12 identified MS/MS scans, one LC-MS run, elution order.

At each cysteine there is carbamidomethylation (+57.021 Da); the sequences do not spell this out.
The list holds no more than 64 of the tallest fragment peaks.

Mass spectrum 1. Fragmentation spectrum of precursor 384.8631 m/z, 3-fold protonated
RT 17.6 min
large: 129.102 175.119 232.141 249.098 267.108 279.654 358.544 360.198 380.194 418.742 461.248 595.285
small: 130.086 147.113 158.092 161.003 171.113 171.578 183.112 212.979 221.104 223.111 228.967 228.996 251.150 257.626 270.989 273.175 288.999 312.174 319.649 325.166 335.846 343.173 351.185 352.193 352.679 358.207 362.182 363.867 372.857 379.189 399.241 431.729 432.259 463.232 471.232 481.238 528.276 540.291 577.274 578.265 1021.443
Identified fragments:
| m/z | ion |
|---|---|
| 360.198 | y3 |
| 249.098 | b2-H2O |
| 267.108 | b2 |
| 461.248 | y4 |
| 175.119 | y1 |
| 380.194 | b3 |
| 232.141 | y2 |
| 279.654 | y5++ |
| 595.285 | b5 |
| 362.182 | b3-H2O |
| 481.238 | b4 |
| 540.291 | y5-H2O |
| 158.092 | y1-NH3 |
| 577.274 | b5-H2O |
| 463.232 | b4-H2O |
| 251.150 | int HL |
| 352.193 | a3 |
| 343.173 | y3-NH3 |
| 379.189 | p-NH3+++ |
| 578.265 | b5-NH3 |
Best match: EHLTNPTQGR (99%)
PTMs: none | Chemical formula: C47H77N17O17 | Order not fixed by the main ion series: E1-H2

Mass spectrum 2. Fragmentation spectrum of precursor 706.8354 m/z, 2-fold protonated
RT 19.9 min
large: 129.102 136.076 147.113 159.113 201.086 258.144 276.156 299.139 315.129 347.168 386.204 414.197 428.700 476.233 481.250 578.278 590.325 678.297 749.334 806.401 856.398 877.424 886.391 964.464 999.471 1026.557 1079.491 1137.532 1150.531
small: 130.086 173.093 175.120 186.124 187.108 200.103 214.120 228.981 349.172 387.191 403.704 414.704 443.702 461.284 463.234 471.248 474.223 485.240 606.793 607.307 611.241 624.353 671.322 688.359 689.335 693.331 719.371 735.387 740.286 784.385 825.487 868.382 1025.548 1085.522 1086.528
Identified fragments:
| m/z | ion |
|---|---|
| 886.391 | y8 |
| 315.129 | b3 |
| 129.102 | y1-H2O |
| 999.471 | y9 |
| 749.334 | y7 |
| 414.197 | b4 |
| 147.113 | y1 |
| 678.297 | y6 |
| 386.204 | a4 |
| 276.156 | y2 |
| 201.086 | b2 |
| 258.144 | y2-H2O |
| 476.233 | y4 |
| 1137.532 | b11 |
| 130.086 | y1-NH3 |
| 443.702 | y8++ |
| 173.093 | a2 |
| 868.382 | y8-H2O |
| 606.793 | y11++ |
| 671.322 | y12++ |
| 735.387 | b7 |
| 387.191 | y3-H2O |
Best match: AENVIHASDAEEK (99%)
PTMs: none | Chemical formula: C58H93N17O24 | Order not fixed by the main ion series: S8-D9, A10-E11
Probable second peptide in the scan: KGTGHPDYIADSASEEASRK, 3+, precursor 707.01. Ions: b2 186.124, y4 461.284, b5 481.250, y5 590.325, b7 693.331, y6 719.371, y7 806.401, b8 856.398, y9 964.464, y10 1079.491, y11 1150.531

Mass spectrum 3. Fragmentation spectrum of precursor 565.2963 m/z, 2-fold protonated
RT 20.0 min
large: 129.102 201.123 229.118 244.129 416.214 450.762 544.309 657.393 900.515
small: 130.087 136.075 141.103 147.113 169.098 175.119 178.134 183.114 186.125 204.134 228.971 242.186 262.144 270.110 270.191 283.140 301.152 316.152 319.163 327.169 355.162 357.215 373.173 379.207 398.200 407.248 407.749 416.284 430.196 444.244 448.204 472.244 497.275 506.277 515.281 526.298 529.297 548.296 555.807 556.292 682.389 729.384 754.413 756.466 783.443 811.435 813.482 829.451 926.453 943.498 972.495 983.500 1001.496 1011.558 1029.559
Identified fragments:
| m/z | ion |
|---|---|
| 129.102 | y1-H2O |
| 204.134 | y2 |
| 556.292 | p-H2O++ |
| 147.113 | y1 |
| 926.453 | b8 |
| 682.389 | b6 |
| 319.163 | y3 |
| 130.087 | y1-NH3 |
| 373.173 | y7-H2O++ |
| 186.125 | y2-H2O |
| 811.435 | b7 |
| 270.191 | b2 |
| 430.196 | y4-H2O |
| 448.204 | y4 |
| 301.152 | y3-H2O |
Best match: RLPVTDEDGK (99%)
PTMs: none | Chemical formula: C47H80N14O18 | Order not fixed by the main ion series: R1-L2, P3-D6

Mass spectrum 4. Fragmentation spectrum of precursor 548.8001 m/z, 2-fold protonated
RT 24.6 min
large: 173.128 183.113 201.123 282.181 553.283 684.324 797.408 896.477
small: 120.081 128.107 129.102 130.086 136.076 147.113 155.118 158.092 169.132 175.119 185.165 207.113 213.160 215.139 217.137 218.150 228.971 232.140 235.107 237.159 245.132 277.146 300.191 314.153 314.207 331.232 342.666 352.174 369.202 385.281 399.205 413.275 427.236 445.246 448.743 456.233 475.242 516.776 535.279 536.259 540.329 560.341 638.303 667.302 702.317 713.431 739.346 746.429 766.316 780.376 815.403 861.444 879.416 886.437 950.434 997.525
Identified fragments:
| m/z | ion |
|---|---|
| 553.283 | y5 |
| 684.324 | y6 |
| 797.408 | y7 |
| 282.181 | b3-H2O |
| 201.123 | b2 |
| 896.477 | y8 |
| 173.128 | a2 |
| 183.113 | b2-H2O |
| 277.146 | y5++ |
| 185.165 | int VI-CO |
| 213.160 | int VI |
| 300.191 | b3 |
| 175.119 | y1 |
| 342.666 | y6++ |
| 314.207 | int TVI |
| 997.525 | y9 |
| 536.259 | y5-NH3 |
| 385.281 | a4 |
| 413.275 | b4 |
| 217.137 | int IM-CO |
| 456.233 | y4 |
| 667.302 | y6-NH3 |
| 232.140 | y2 |
| 245.132 | int IM |
| 369.202 | y3 |
| 780.376 | y7-NH3 |
| 535.279 | y5-H2O |
| 399.205 | y7++ |
| 448.743 | y8++ |
| 352.174 | y3-NH3 |
| 445.246 | int TVIM |
| 158.092 | y1-NH3 |
Best match: VTVIMPSHGR (99%)
PTMs: none | Chemical formula: C47H81N15O13S | Order not fixed by the main ion series: none

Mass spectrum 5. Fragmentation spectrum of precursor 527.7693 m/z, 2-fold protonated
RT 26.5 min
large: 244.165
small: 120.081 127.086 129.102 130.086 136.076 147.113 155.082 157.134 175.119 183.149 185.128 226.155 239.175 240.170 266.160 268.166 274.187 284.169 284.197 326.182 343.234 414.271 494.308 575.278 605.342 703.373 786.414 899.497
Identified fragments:
| m/z | ion |
|---|---|
| 274.187 | y2 |
| 120.081 | imm. F |
| 575.278 | y5 |
| 175.119 | y1 |
| 703.373 | y6 |
Best match: FGFKGEDVR (90%)
PTMs: none | Chemical formula: C48H71N13O14 | Order not fixed by the main ion series: F1-F3, G5-D7

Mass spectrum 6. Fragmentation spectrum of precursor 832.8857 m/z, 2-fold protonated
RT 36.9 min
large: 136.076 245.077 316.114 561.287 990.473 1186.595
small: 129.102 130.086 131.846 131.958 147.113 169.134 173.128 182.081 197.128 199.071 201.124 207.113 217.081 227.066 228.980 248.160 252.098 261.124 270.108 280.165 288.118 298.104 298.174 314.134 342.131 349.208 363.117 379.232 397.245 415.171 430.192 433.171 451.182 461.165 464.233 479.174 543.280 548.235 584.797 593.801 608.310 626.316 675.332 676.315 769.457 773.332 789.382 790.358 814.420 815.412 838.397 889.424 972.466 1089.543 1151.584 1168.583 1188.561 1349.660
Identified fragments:
| m/z | ion |
|---|---|
| 1186.595 | y11 |
| 561.287 | y5 |
| 316.114 | b3 |
| 136.076 | imm. Y |
| 990.473 | y9 |
| 245.077 | b2 |
| 169.134 | int PV-CO |
| 298.104 | b3-H2O |
| 790.358 | y7 |
| 593.801 | y11++ |
| 626.316 | int PVTVND |
| 197.128 | int PV |
| 889.424 | y8 |
| 1089.543 | y10 |
| 451.182 | a4 |
| 298.174 | int PVT |
| 227.066 | b2-H2O |
| 676.315 | y6 |
| 349.208 | y3 |
| 1168.583 | y11-H2O |
| 543.280 | y5-H2O |
| 147.113 | y1 |
| 280.165 | int PVT-H2O |
| 1349.660 | y12 |
| 201.124 | int VT |
| 675.332 | y12++ |
| 248.160 | y2 |
| 584.797 | y11-H2O++ |
| 129.102 | y1-H2O |
| 217.081 | a2 |
| 430.192 | int TVND |
| 479.174 | b4 |
| 261.124 | int YP |
| 461.165 | b4-H2O |
| 773.332 | y7-NH3 |
| 972.466 | y9-H2O |
| 464.233 | y4 |
| 397.245 | int PVTV |
| 314.134 | int PDT |
| 173.128 | int VT-CO |
| 130.086 | y1-NH3 |
| 288.118 | a3 |
Best match: EDAYPVTVNDPDTTK (99%)
PTMs: none | Chemical formula: C71H109N17O29 | Order not fixed by the main ion series: E1-D2

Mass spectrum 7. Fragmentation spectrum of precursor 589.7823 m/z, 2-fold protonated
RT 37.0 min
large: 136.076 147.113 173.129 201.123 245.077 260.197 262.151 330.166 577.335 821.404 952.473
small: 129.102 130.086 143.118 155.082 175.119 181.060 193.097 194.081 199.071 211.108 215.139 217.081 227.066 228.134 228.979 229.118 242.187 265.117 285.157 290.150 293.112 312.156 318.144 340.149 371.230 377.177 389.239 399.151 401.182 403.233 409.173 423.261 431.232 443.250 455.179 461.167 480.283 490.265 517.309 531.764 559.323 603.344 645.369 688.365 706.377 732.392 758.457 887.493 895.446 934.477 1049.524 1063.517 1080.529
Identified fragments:
| m/z | ion |
|---|---|
| 577.335 | y5 |
| 330.166 | a3 |
| 260.197 | y2 |
| 201.123 | int DI-CO |
| 245.077 | b2 |
| 821.404 | y7 |
| 147.113 | y1 |
| 136.076 | imm. Y |
| 318.144 | int PGY |
| 129.102 | y1-H2O |
| 227.066 | b2-H2O |
| 688.365 | y6-H2O |
| 706.377 | y6 |
| 217.081 | a2 |
| 130.086 | y1-NH3 |
| 229.118 | int DI |
| 431.232 | int PGYL |
| 340.149 | b3-H2O |
| 155.082 | int PG |
| 242.187 | y2-H2O |
| 480.283 | y4 |
| 455.179 | b4-H2O |
| 423.261 | y3 |
| 399.151 | int DEPG |
| 1049.524 | y9 |
Best match: EDIDEPGYLK (99%)
PTMs: none | Chemical formula: C52H79N11O20 | Order not fixed by the main ion series: none
Probable second peptide in the scan: YEELQITAGR, 2+, precursor 590.30. Ions: y1 175.119, b2 293.112, y5 517.309, y6 645.369, y7 758.457, y8 887.493

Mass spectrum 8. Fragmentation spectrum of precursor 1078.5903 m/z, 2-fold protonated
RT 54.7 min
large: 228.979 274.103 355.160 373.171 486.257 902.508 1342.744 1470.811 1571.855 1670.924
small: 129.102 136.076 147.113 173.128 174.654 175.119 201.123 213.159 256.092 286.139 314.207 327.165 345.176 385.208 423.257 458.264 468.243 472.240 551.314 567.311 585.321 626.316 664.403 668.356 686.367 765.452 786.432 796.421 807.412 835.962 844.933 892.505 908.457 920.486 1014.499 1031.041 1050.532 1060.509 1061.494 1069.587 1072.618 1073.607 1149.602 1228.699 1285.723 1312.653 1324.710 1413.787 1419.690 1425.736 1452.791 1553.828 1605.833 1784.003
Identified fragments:
| m/z | ion |
|---|---|
| 1571.855 | y16 |
| 1470.811 | y15 |
| 373.171 | b4 |
| 1342.744 | y13 |
| 1670.924 | y17 |
| 486.257 | b5 |
| 274.103 | b3 |
| 355.160 | b4-H2O |
| 902.508 | y7 |
| 1072.618 | y9 |
| 1413.787 | y14 |
| 468.243 | b5-H2O |
| 786.432 | y16++ |
| 1285.723 | y12 |
| 256.092 | b3-H2O |
| 765.452 | y6 |
| 1784.003 | y18 |
| 201.123 | int TV |
| 314.207 | int TVL |
| 1228.699 | y11 |
| 129.102 | y1-H2O |
| 551.314 | y4 |
| 585.321 | b6 |
| 567.311 | b6-H2O |
| 835.962 | y17++ |
| 147.113 | y1 |
| 892.505 | y18++ |
| 423.257 | y3 |
| 213.159 | int VL |
| 1553.828 | y16-H2O |
| 668.356 | b7-H2O |
| 345.176 | a4 |
| 686.367 | b7 |
| 173.128 | int TV-CO |
| 664.403 | y5 |
| 1452.791 | y15-H2O |
| 1069.587 | p-H2O++ |
| 1605.833 | b18 |
| 136.076 | imm. Y |
| 796.421 | b9-H2O |
Best match: GDTVLVTGAGGGVGIHTIQYLK (99%)
PTMs: none | Chemical formula: C96H158N26O30 | Order not fixed by the main ion series: G1-T3, G12-V13, G14-I15, Y20-L21

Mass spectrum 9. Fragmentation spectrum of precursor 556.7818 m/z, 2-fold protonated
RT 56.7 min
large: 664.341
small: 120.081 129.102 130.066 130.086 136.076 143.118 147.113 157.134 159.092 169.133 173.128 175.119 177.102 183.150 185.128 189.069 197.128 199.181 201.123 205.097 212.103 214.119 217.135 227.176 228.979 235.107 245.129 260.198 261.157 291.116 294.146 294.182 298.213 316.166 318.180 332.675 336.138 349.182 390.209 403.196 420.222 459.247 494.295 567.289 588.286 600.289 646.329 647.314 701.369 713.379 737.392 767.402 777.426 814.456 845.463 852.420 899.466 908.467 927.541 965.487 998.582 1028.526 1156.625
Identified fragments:
| m/z | ion |
|---|---|
| 664.341 | y6 |
| 120.081 | imm. F |
| 336.138 | b3 |
| 205.097 | b2 |
| 332.675 | y6++ |
| 965.487 | y9 |
| 777.426 | y7 |
| 567.289 | y5 |
| 217.135 | int PF-CO |
| 175.119 | y1 |
| 420.222 | y4 |
| 245.129 | int PF |
| 647.314 | y6-NH3 |
| 908.467 | y8 |
| 177.102 | a2 |
| 646.329 | y6-H2O |
| 403.196 | y4-NH3 |
| 349.182 | y3 |
| 316.166 | int PFA |
| 189.069 | int GM |
Best match: FGMLPFASSR (99%)
PTMs: none | Chemical formula: C51H77N13O13S | Order not fixed by the main ion series: none

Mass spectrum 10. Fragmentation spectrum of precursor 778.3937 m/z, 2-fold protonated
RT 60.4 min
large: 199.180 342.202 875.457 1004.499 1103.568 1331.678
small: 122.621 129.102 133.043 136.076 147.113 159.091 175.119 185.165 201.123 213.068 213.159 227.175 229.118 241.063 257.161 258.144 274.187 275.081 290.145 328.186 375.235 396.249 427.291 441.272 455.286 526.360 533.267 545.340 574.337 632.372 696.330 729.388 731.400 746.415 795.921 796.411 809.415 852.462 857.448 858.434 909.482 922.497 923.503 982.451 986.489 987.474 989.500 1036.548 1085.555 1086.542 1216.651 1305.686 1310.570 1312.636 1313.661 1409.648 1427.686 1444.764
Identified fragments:
| m/z | ion |
|---|---|
| 129.102 | y1-H2O |
| 696.330 | b11-H2O++ |
| 136.076 | imm. Y |
| 159.091 | imm. W |
| 258.144 | y2-NH3 |
| 982.451 | b8 |
| 147.113 | y1 |
| 1036.548 | y8 |
| 574.337 | y4 |
| 257.161 | y2-H2O |
| 1427.686 | y11 |
Best match: KDFEYALDWLQK (90%)
PTMs: none | Chemical formula: C74H106N16O21 | Order not fixed by the main ion series: D2-E4, Y5-D8, W9-Q11

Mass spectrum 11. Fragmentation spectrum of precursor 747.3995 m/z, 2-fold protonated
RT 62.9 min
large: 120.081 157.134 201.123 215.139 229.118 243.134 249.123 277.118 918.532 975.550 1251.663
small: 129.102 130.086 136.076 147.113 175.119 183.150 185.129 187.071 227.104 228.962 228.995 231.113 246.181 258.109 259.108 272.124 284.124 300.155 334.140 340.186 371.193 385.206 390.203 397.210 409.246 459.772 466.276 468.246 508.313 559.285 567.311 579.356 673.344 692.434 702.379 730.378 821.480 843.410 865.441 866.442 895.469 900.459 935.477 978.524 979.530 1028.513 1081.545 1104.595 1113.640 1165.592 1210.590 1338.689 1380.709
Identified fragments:
| m/z | ion |
|---|---|
| 243.134 | b2 |
| 215.139 | a2 |
| 975.550 | y9 |
| 120.081 | imm. F |
| 157.134 | int IA-CO |
| 249.123 | int EF-CO |
| 1251.663 | y11 |
| 918.532 | y8 |
| 277.118 | int EF |
| 129.102 | y1-H2O |
| 409.246 | y3 |
| 579.356 | y5 |
| 1104.595 | y10 |
| 147.113 | y1 |
| 185.129 | int IA |
| 136.076 | imm. Y |
| 390.203 | b3 |
| 508.313 | y4 |
| 692.434 | y6 |
| 187.071 | int EG |
| 459.772 | y8++ |
| 227.104 | int PE |
| 259.108 | int EF-H2O |
| 334.140 | int FEG |
| 284.124 | int EGP |
| 397.210 | int GPEI |
| 340.186 | int PEI |
| 130.086 | y1-NH3 |
| 1380.709 | y12 |
| 821.480 | y7 |
| 246.181 | y2 |
Best match: IEFEGPEIAVYVK (99%)
PTMs: none | Chemical formula: C71H108N14O21 | Order not fixed by the main ion series: none

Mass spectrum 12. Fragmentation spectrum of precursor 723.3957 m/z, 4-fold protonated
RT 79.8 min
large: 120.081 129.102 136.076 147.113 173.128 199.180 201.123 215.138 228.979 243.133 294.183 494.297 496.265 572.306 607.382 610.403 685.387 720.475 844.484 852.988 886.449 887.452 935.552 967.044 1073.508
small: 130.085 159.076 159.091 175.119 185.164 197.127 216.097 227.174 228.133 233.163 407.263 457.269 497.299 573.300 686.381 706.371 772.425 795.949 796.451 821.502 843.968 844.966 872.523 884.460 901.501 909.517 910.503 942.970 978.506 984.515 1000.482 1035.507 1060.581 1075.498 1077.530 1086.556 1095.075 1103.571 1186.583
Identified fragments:
| m/z | ion |
|---|---|
| 1073.508 | b11 |
| 607.382 | y5 |
| 120.081 | imm. F |
| 852.988 | y15++ |
| 572.306 | b6 |
| 887.452 | b9 |
| 129.102 | y1-H2O |
| 201.123 | int SI |
| 494.297 | y4 |
| 294.183 | y2 |
| 685.387 | b7 |
| 147.113 | y1 |
| 844.484 | y15-NH3++ |
| 886.449 | b17++ |
| 720.475 | y6 |
| 215.138 | int TI |
| 173.128 | int SI-CO |
| 967.044 | y17++ |
| 199.180 | int IL-CO |
| 935.552 | y8 |
| 978.506 | b19++ |
| 909.517 | y16++ |
| 796.451 | y14++ isotope |
| 130.085 | y1-NH3 |
| 843.968 | y15-H2O++ |
| 795.949 | y14++ |
| 228.133 | int IN |
| 821.502 | y7 |
| 216.097 | int NT |
| 227.174 | int IL |
| 1035.507 | b20++ |
| 1077.530 | b21-NH3++ |
| 942.970 | b18++ |
| 1103.571 | y20++ |
| 457.269 | b5 |
| 197.127 | int TI-H2O |
| 772.425 | b8 |
| 1095.075 | y20-NH3++ |
| 1186.583 | b12 |
| 407.263 | y3 |
Best match: KSIGADISDADINSIRDLANTILSLFK (99%)
PTMs: none | Chemical formula: C126H212N34O43 | Order not fixed by the main ion series: K1-A5, S14-D17

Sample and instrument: Conditions of this sample: organism: Metallosphaera javensis and Candidatus Micrarchaeota ARM-1; material: whole cells; treatment: co-culture with symbiont ARM-1. Protease: trypsin. The peptide ions were fragmented by HCD; the mass spectrometer was Orbitrap Exploris 480.